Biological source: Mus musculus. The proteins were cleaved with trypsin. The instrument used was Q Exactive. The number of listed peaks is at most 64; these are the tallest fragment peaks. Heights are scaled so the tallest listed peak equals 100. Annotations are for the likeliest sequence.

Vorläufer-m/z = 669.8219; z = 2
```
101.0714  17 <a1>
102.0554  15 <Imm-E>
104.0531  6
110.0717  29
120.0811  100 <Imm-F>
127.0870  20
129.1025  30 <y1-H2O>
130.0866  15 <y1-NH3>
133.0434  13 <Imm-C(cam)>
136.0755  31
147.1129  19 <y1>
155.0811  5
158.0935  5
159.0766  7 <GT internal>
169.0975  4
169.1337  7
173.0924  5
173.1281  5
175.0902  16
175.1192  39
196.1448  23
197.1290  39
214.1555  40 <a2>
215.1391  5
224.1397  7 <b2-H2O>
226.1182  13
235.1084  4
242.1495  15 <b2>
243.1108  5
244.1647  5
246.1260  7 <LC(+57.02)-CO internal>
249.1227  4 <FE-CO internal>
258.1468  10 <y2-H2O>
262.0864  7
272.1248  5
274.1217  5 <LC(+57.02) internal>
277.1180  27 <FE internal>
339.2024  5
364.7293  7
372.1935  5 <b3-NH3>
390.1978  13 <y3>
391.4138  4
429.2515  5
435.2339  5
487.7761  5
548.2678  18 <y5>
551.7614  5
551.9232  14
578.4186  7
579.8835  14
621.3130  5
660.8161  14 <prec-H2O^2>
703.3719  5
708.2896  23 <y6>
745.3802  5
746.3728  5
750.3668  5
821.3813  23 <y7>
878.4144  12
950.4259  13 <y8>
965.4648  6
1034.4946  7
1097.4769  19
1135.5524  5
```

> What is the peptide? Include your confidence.
QLFELC(+57.02)GTNEK (confident)